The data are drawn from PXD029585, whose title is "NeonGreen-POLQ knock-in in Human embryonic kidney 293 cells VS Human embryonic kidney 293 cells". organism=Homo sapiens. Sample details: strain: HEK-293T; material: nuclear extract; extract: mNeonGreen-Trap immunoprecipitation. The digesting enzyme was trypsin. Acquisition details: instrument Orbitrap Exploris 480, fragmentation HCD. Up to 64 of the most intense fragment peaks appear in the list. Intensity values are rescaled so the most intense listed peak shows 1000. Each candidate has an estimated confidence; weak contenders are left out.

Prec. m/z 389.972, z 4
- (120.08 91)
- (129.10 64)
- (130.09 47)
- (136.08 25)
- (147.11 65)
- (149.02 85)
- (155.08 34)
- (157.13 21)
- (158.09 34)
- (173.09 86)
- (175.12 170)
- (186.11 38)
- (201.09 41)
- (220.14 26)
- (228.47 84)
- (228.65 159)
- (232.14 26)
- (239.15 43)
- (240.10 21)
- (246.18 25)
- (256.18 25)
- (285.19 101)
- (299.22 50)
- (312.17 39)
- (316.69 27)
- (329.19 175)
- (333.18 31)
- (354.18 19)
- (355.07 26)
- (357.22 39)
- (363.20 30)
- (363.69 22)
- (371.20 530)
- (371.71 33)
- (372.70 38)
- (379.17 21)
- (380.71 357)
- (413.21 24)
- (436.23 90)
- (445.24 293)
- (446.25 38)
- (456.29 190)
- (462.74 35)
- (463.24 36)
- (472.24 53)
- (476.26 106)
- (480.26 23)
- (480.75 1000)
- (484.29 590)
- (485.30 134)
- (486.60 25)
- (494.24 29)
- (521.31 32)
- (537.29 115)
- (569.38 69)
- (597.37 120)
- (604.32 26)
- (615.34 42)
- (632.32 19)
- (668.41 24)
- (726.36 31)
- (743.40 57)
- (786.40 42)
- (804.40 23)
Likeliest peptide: VRDLLAEQRFPGR
Assignment confidence: 99%
Bonds covered: 12 of 12; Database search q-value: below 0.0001; Measured neutral mass: 1555.859 Da
Assignments:
* 120.08 = b2-NH3(2+)
* 155.08 = internal PG
* 158.09 = y1-NH3
* 173.09 = internal AE-CO
* 175.12 = y1
* 186.11 = b3(2+)
* 201.09 = internal AE
* 232.14 = y2
* 239.15 = b2-NH3
* 256.18 = b2
* 312.17 = y3-NH3
* 316.69 = y5(2+)
* 329.19 = y3
* 354.18 = b3-NH3
* 371.20 = b3
* 380.71 = y6(2+)
* 436.23 = y7-H2O(2+)
* 445.24 = y7(2+)
* 456.29 = a4
* 472.24 = y8-NH3(2+)
* 476.26 = y4
* 480.75 = y8(2+)
* 484.29 = b4
* 486.60 = y12(3+)
* 537.29 = y9(2+)
* 569.38 = a5
* 597.37 = b5
* 615.34 = y5-NH3
* 668.41 = b6
* 743.40 = y6-NH3